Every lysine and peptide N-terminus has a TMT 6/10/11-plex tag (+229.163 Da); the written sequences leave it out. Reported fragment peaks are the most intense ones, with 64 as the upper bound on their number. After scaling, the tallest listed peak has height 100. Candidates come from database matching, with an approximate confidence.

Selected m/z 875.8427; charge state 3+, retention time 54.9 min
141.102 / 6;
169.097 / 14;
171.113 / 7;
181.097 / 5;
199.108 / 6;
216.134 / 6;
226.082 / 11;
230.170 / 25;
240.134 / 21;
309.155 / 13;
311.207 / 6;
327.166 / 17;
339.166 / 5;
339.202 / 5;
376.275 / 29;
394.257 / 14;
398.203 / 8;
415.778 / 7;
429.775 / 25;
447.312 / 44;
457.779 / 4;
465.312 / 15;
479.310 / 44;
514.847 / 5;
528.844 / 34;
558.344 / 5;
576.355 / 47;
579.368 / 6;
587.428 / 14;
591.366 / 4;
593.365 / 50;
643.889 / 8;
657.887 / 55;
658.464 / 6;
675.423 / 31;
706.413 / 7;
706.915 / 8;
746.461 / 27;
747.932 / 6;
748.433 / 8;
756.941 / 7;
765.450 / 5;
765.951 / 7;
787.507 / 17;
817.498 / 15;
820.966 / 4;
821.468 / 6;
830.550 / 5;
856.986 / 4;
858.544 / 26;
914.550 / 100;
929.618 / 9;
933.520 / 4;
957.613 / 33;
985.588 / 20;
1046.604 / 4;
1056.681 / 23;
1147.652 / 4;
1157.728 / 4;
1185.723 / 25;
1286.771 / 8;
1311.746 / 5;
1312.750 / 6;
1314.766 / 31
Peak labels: 376.275 (y1 +K), 447.312 (y2 +A), 576.355 (y3 +E), 675.423 (y4 +V), 746.461 (y5 +A), 817.498 (y6 +A), 914.550 (y7 +P), 457.779 (y7²⁺), 985.588 (y8 +A), 1311.746 (y11 +PTQ), 587.428 (b1 +K), 658.464 (b2 +A), 787.507 (b3 +E), 394.257 (b3²⁺), 858.544 (b4 +A), 429.775 (b4²⁺), 957.613 (b5 +V), 479.310 (b5²⁺), 1056.681 (b6 +V), 528.844 (b6²⁺), 1185.723 (b7 +E), 593.365 (b7²⁺), 1314.766 (b8 +E), 657.887 (b8²⁺), 706.413 (b9²⁺ +P), 756.941 (b10²⁺ +T), 820.966 (b11²⁺ +Q), 558.344 (y3-H2O), 747.932 (b10-H2O²⁺), 830.550 (a4), 929.618 (a5), 1157.728 (a7), 1286.771 (a8), 141.102 (int(AP-CO)), 169.097 (int(AP)), 171.113 (int(AV)), 181.097 (int(PT-H2O)), 199.108 (int(PT)), 240.134 (int(APA)), 309.155 (int(PTQ-H2O)), 327.166 (int(PTQ)), 339.202 (int(PAAV)), 398.203 (int(PTQA)), 230.170 (whole tag), 706.915 (b9²⁺ 13C), 748.433 (b10-H2O²⁺ 13C), 821.468 (b11²⁺ 13C), 1312.750 (y11 13C)
Call: KAEAVVEEPTQAPAAVEAK
Conf.: very strong, 99%
Not ruled out: nothing close
Mods: only the fixed ones
Molecular formula: C108[13C]12H200N25[15N]3O36
Explained intensity: 90%
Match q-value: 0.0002
From protein: GH10642p (hebe, Q7K568)
Protein positions: 300-318

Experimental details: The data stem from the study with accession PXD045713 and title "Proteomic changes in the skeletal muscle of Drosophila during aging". Organism(s): Drosophila melanogaster. Conditions of this sample: run type: fraction series; strain: w1118; material: thorax (skeletal muscle), male; mixed conditions: age 1 week and 8 weeks; fraction: 10. Enzyme used for proteolysis: trypsin. The instrument in this experiment was Orbitrap Fusion; ions were fragmented by HCD.